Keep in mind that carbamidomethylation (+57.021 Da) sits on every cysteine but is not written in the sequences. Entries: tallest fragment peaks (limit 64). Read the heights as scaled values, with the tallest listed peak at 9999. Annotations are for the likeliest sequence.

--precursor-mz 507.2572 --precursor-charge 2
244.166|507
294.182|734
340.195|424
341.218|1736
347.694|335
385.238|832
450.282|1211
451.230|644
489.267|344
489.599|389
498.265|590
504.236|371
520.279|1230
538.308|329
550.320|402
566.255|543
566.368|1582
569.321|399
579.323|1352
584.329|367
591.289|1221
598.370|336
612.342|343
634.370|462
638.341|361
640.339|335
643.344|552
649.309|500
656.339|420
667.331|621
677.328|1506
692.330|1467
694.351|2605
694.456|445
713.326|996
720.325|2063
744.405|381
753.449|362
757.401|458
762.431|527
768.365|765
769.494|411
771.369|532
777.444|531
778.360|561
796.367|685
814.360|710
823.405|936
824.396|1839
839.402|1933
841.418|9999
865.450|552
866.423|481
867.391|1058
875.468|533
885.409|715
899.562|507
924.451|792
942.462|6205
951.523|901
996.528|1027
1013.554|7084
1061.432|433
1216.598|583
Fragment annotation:
294.182 y2
579.323 y4
694.351 y5
841.418 y6
942.462 y7
591.289 b5
720.325 b6
867.391 b7
677.328 y5-NH3
823.405 y6-H2O
824.396 y6-NH3
924.451 y7-H2O
692.330 a6
839.402 a7
Assignment: ATFDREFK
Match confidence: high, 99%
Alternative assignments: none close
PTMs: none
Molecular formula: C46H68N12O14
Mass error: +2.0 ppm
Explained intensity: 48%
Backbone bonds with an ion: 7 of 7
Observed mass: 1012.500 Da
Order taken from the database: none

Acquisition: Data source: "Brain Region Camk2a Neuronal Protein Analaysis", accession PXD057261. The sample was prepared from Mus musculus. Sample details: extract: BONCAT-labelled protein enrichment (DBCO beads). The proteins had been digested by trypsin. For these measurements the instrument was timsTOF Pro.